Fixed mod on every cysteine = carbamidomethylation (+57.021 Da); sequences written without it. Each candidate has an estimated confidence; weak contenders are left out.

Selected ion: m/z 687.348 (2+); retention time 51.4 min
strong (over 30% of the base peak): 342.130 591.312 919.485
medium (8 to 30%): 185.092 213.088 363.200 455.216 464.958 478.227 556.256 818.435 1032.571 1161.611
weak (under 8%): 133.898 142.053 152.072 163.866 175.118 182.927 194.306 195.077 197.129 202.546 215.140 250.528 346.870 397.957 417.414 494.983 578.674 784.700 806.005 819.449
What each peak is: 175.118 [y1 +R], 363.200 [y3 +ST], 478.227 [y4 +N(deam)], 591.312 [y5 +I], 818.435 [y7 +NL], 919.485 [y8 +T], 1032.571 [y9 +I], 1161.611 [y10 +E], 213.088 [b2 +DP], 342.130 [b3 +E], 455.216 [b4 +I], 556.256 [b5 +T], 195.077 [b2-H2O], 185.092 [a2], 197.129 [int IT-H2O], 215.140 [int IT]
First choice: DPEITNLIN(deam)STR
Confidence: 99%
PTMs: deamidation on N9
Backbone bonds with an ion: 8 of 11
Observed mass: 1372.681 Da

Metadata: The sample under study is from Homo sapiens. Proteolysis was carried out with trypsin. Fragmentation was done with HCD.